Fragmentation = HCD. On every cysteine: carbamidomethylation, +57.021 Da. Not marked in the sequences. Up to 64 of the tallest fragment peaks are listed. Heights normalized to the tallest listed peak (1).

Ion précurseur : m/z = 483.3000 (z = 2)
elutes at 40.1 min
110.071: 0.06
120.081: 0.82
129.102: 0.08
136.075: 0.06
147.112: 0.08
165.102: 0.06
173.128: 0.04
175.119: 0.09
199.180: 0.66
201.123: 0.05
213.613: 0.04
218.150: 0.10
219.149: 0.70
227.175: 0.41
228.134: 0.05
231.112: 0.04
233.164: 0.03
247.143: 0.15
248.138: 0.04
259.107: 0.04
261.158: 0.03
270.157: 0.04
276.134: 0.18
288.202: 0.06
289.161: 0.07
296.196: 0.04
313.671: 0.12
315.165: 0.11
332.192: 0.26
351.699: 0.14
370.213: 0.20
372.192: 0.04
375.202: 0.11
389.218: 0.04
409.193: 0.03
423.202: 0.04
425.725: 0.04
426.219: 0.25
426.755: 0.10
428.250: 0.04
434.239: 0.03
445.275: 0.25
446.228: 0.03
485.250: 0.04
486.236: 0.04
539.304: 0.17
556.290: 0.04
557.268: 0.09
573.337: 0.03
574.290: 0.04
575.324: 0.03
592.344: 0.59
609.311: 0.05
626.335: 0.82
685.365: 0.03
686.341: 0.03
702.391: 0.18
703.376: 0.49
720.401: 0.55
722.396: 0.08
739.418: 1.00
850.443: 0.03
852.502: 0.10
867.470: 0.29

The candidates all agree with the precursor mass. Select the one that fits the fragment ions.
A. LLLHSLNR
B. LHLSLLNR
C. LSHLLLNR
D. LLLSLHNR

D fits best. How many b and y ions does each candidate match? 9 for A, 4 for B, 5 for C and 12 for D.

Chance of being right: 0.99
Fragment assignments:
  110.071 immonium H
  173.128 int. LS-CO
  175.119 y1
  199.180 a2
  201.123 int. LS
  227.175 b2
  270.157 y4(2+)
  289.161 y2
  313.671 y5(2+)
  370.213 y6(2+)
  409.193 y3-NH3
  426.219 y3
  426.755 y7(2+)
  539.304 y4
  609.311 y5-NH3
  626.335 y5
  722.396 y6-NH3
  739.418 y6
  852.502 y7